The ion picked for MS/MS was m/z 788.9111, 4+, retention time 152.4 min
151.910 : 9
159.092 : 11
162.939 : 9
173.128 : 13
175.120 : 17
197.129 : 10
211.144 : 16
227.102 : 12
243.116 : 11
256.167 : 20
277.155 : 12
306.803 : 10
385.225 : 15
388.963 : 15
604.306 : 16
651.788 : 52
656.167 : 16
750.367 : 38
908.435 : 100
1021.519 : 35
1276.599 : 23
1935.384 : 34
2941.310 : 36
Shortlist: {"AALAGGTTMIIDHVVPEPGTSLISAFNQWR": 0.60}
Precursor neutral mass: 3151.615 Da
Ions assigned: 175.120 = y1 +R; 750.367 = y5; 908.435 = y7 +SA; 1021.519 = y8 +I; 256.167 = b3 +AAL; 197.129 = int. VP; 227.102 = int. PE; 159.092 = imm W

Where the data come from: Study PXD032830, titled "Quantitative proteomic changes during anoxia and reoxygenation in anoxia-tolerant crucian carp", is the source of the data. Sample conditions: organism: Carassius carassius. Peptides were produced with trypsin as the protease. Data acquired on Q Exactive.